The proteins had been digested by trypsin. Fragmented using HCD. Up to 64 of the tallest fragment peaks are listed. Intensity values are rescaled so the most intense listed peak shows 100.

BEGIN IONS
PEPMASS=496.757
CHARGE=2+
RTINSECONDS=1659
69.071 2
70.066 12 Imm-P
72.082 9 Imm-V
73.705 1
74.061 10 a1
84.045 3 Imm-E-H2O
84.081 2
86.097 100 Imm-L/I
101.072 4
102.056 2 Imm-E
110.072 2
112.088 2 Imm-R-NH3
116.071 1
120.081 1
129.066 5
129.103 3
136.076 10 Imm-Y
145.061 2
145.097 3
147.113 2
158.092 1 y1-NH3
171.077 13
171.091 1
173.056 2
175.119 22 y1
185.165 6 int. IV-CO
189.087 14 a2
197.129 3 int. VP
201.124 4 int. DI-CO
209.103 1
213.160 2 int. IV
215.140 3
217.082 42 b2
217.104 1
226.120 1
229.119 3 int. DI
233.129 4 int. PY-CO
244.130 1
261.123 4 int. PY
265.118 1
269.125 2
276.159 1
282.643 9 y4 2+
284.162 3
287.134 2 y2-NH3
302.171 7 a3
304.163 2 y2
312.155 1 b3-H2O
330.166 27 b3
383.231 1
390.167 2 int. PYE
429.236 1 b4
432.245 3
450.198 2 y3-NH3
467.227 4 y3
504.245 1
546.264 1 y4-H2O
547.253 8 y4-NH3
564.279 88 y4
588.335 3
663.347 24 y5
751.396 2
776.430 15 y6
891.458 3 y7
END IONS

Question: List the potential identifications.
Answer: {"TDIVPYER": "99%"}

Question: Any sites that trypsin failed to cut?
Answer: Zero missed sites.

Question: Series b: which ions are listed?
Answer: b2, b3 and b4.

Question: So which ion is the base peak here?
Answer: Identity of m/z 86.097: Imm-L/I - the immonium ion of leucine or isoleucine.

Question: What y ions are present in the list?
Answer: y1, y2, y3, y4, y5, y6 and y7.